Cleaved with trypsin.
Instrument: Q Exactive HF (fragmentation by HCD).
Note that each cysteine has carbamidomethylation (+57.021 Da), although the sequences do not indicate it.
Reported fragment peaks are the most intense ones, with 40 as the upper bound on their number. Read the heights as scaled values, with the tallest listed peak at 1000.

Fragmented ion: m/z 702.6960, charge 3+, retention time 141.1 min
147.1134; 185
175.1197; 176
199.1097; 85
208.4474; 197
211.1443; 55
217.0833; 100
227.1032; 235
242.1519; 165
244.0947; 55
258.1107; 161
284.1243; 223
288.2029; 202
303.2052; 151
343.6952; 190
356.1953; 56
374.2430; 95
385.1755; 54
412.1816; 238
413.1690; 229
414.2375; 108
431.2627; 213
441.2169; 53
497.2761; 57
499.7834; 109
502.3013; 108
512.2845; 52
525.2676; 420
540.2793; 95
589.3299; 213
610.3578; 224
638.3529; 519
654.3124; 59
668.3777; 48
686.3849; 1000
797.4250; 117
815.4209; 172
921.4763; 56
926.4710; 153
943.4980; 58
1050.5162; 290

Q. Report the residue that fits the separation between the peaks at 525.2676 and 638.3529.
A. Spacing 113.0853 -> leucine or isoleucine (L/I), residue mass 113.0841.

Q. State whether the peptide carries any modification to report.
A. None.

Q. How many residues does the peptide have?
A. Residues: 21.

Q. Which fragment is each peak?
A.
mz,ion
147.1134,y1 +K
303.2052,y3 +GV
374.2430,y4 +A
431.2627,y5 +G
502.3013,y6 +A
589.3299,y7 +S
686.3849,y8 +P
343.6952,y8++
815.4209,y9 +E
943.4980,y10 +Q
211.1443,b2 +LP
525.2676,b5 +EGQ
638.3529,b6 +I
921.4763,b9 +PEG
1050.5162,b10 +E
414.2375,y5-NH3
668.3777,y8-H2O
797.4250,y9-H2O
926.4710,y10-NH3
497.2761,a5
610.3578,a6
199.1097,int PE-CO
227.1032,int PE
242.1519,int QI
258.1107,int QE
284.1243,int PEG
385.1755,int EPSA
412.1816,int PEGQ
413.1690,int PEGE
654.3124,int PEGELQ

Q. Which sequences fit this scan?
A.
  LPEGQIPEGELQEPSAGAGVK | 99%

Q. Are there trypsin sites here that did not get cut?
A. No, none.